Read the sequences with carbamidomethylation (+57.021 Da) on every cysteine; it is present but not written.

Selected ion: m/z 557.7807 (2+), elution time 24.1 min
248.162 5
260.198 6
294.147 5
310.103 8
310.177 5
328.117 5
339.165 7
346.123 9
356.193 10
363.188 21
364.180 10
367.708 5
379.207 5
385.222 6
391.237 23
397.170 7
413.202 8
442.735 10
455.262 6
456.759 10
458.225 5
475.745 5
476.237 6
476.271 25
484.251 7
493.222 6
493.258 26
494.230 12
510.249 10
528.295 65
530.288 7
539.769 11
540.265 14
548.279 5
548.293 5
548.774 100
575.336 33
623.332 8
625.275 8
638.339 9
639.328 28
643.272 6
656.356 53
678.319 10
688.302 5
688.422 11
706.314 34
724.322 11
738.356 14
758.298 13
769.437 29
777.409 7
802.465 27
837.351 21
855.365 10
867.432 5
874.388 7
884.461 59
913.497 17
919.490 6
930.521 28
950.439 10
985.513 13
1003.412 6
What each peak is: 260.198 = y2 +LK | 391.237 = y3 +M | 528.295 = y4 +H | 656.356 = y5 +Q | 769.437 = y6 +L | 385.222 = y6++ | 884.461 = y7 +D | 442.735 = y7++ | 985.513 = y8 +T | 493.258 = y8++ | 346.123 = b3 +ETD | 724.322 = b6 +LQH | 855.365 = b7 +M | 639.328 = y5-NH3 | 867.432 = y7-NH3 | 484.251 = y8-H2O++ | 328.117 = b3-H2O | 706.314 = b6-H2O | 837.351 = b7-H2O | 950.439 = b8-H2O | 548.774 = prec-H2O++ | 379.207 = internal-LQH | 458.225 = internal-TDLQ | 510.249 = internal-LQHM
Assignment: ETDLQHMLK, probability 99%
Modifications: none; Backbone bonds with an ion: 7 of 8; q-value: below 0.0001; Protein: Glycine dehydrogenase (decarboxylating) (gcvP, A0AAC9D079); Measured neutral mass: 1113.547 Da; Order not shown by the fragments: L8-K9

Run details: The sample was prepared from Flavobacterium sp. F52. Experimental condition: material: whole cells; medium: minimal A medium with glucose. Digestion of the proteins employed trypsin. Source instrument: Orbitrap Fusion.